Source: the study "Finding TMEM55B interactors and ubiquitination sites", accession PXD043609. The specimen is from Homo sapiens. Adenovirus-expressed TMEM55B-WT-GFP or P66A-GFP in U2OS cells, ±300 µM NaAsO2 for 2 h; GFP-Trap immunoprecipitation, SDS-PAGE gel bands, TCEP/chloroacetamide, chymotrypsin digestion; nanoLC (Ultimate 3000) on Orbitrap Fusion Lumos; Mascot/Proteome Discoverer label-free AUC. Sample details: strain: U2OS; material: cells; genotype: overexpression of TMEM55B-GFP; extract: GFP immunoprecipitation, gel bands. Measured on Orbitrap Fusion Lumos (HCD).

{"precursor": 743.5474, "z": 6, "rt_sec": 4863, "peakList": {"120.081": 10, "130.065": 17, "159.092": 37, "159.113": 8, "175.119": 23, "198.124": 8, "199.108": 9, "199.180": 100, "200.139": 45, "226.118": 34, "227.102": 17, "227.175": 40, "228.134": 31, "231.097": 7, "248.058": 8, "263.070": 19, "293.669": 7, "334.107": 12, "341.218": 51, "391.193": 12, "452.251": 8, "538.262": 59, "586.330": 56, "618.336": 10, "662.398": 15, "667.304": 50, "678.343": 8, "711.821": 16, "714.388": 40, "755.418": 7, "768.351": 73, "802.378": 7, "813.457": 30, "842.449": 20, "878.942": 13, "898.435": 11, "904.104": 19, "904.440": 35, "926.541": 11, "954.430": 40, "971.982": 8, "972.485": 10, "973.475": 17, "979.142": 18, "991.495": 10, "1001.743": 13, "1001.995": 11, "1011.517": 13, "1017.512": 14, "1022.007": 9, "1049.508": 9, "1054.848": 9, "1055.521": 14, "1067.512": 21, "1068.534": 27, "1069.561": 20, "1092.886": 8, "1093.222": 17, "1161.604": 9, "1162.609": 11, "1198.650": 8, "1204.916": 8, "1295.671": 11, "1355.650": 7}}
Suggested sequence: IINLGPVHPGPLSPEPQPMGVRVICGHCKNTFLWTEFTDR, 90%
PTMs: none; Elemental formula: C201H311N55O54S3; Monoisotopic mass: 4455.2443 Da; Intensity explained: 58%; Cleavages seen: 12 of 39; Protein: Type 1 phosphatidylinositol 4,5-bisphosphate 4-phosphatase (PIP4P1, Q86T03); Order taken from the database: L4-H8, P9-E15, P16-Q17, P18-F32, T38-D39
Matched peaks: 175.119 is y1, 391.193 is y3, 538.262 is y4, 667.304 is y5, 768.351 is y6, 954.430 is y7, 1067.512 is y8, 1355.650 is y23 2+, 904.104 is y23 3+, 979.142 is y25 3+, 1204.916 is y32 3+, 227.175 is b2, 341.218 is b3, 1049.508 is y8-H2O, 199.180 is a2, 198.124 is PQ-CO internal, 199.108 is PE-CO internal, 200.139 is IN-CO internal, 226.118 is PQ internal, 227.102 is PE internal, 228.134 is IN internal, 231.097 is TE internal, 452.251 is PGPLS internal, 120.081 is immonium F, 159.092 is immonium W, 904.440 is y23 3+ M+1